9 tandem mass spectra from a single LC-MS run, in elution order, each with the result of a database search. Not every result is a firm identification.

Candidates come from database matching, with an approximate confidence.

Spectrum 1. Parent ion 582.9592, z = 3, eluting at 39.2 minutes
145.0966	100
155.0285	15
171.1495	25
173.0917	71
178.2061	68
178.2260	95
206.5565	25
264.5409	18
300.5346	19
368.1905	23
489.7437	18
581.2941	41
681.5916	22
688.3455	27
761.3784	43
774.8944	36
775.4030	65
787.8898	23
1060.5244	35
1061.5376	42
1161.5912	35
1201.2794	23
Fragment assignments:
mz,ion
761.38,y8
1060.52,y10
1161.59,y11
581.29,y11++
787.89,y16++
173.09,b2
145.10,a2
Call: TAEAGGVTGK[+114.0429]GQDGIGSK [60%] / something unlisted [40%]
Precursor neutral mass: 1745.856 Da

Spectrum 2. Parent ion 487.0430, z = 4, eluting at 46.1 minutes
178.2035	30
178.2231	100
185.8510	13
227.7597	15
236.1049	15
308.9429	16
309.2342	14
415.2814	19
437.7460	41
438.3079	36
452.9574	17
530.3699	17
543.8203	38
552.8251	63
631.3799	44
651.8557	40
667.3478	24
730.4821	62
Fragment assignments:
mz,ion
631.38,y4
438.31,b4
552.83,b10++
543.82,b10-H2O++
Call: KPIVPQKEPSPLLEK[+114.0429]K [40%] / KPIVPQKEPSPLLEKK[+114.0429] [15%] / something unlisted [45%]
Precursor neutral mass: 1944.143 Da

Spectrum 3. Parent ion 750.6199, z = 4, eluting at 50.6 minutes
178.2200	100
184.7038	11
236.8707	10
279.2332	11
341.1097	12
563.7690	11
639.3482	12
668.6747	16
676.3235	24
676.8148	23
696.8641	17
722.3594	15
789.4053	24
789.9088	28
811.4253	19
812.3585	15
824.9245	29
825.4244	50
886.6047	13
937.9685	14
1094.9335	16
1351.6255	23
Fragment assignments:
mz,ion
812.36,y8
1351.63,y12
676.32,y12++
639.35,b11++
696.86,b12++
789.41,b14++
824.92,b15++
937.97,b17++
789.91,b14++ M+1
825.42,b15++ M+1
Call: RPLRPQVVTDDDGQAPEAK[+114.0429]DGSSFSGR [60%] / something unlisted [40%]
Precursor neutral mass: 2998.450 Da

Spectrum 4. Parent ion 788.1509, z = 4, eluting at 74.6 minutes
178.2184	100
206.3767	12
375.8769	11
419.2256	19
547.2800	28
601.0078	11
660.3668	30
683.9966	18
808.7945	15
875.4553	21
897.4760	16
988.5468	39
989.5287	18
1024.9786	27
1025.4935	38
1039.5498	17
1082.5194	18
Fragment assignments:
mz,ion
419.23,y4
547.28,y5
660.37,y6
875.46,y8
988.55,y9
1024.98,b17++
Call: FMK[+114.0429]SQGLSQLYHNQSQGLLSQLQGQSK [60%] / something unlisted [40%]
Precursor neutral mass: 3148.574 Da

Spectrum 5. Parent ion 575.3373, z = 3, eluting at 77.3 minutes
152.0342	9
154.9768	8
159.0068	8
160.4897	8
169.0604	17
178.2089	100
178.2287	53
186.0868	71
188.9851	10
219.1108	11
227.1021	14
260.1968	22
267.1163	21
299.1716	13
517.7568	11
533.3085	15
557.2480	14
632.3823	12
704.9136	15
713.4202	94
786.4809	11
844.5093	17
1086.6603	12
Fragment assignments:
mz,ion
260.20,y2
844.51,y7
1086.66,y8
713.42,y11++
186.09,b2
299.17,b3
704.91,y11-NH3++
169.06,b2-NH3
227.10,internal-PE
Call: GQIPEIK[+114.0429]QTLEILK [90%]
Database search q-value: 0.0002 | Precursor neutral mass: 1722.990 Da

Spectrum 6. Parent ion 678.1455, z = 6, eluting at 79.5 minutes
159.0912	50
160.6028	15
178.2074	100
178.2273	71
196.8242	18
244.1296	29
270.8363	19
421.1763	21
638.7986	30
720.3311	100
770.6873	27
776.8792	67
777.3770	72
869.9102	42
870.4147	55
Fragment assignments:
mz,ion
638.80,y10++
720.33,y11++
776.88,y12++
869.91,y13++
244.13,b3
159.09,imm(W)
777.38,y12++ M+1
870.41,y13++ M+1
Call: SGVMSEK[+114.0429]DHMVTMHDVLDAQWLYDNHKDESYLR [60%] / something unlisted [40%]
Precursor neutral mass: 4062.829 Da

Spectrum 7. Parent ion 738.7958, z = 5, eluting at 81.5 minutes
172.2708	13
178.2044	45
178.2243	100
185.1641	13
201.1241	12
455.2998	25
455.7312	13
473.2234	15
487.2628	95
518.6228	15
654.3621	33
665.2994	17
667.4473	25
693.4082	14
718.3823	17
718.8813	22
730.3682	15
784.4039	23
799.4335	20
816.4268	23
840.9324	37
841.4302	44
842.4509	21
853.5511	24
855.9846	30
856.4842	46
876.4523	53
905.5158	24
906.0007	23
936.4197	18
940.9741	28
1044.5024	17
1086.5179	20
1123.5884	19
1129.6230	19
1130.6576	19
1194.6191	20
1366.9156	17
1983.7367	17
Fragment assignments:
mz,ion
487.26,y4
816.43,y7
1123.59,y10
654.36,y12++
718.38,y13++
840.93,y16++
876.45,y17++
940.97,y18++
455.30,b3
667.45,b5
853.55,b7
799.43,b14++
855.98,b15++
905.52,b16++
185.16,a2
201.12,internal-LS
718.88,y13++ M+1
841.43,y16++ M+1
856.48,b15++ M+1
Call: VLK[+114.0429]VLSVC[+57.0215]SSNKPAIVEAGGMQALGLHLTDPSQR [90%]
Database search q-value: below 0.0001 | Precursor neutral mass: 3688.943 Da

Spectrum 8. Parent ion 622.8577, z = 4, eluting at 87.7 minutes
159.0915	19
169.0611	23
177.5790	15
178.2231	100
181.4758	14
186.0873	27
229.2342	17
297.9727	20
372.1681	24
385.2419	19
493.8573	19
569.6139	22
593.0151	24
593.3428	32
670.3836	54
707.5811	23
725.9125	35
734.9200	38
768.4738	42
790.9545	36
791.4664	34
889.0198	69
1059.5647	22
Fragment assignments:
mz,ion
768.47,y7
670.38,y11++
790.95,y13++
889.02,y15++
593.02,y15+++
186.09,b2
372.17,b3
725.91,y12-NH3++
169.06,b2-NH3
159.09,imm(W)
Call: GQWINLPVLQLTK[+114.0429]DPLKTPGR [90%]
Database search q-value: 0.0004 | Precursor neutral mass: 2487.402 Da

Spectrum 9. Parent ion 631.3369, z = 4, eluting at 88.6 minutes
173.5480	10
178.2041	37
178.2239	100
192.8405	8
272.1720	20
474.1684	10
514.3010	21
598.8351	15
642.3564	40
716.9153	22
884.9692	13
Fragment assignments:
mz,ion
272.17,y2
514.30,y4
642.36,y5
Call: ALK[+114.0429]DYKSSFADISNLLQIEPR [30%] / ALKDYK[+114.0429]SSFADISNLLQIEPR [30%] / something unlisted [40%]
Precursor neutral mass: 2521.318 Da

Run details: Origin (species): Homo sapiens. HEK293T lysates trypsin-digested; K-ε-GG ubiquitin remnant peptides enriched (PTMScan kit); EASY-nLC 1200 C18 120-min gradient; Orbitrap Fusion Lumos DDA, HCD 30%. Conditions of this sample: strain: HEK293T; material: cells; genotype: mysterin ATPase mutant (K2426A/K2775A) overexpression; extract: K-ε-GG ubiquitin remnant peptide enrichment. The digestion used trypsin. Instrument and fragmentation method: Orbitrap Fusion Lumos, HCD.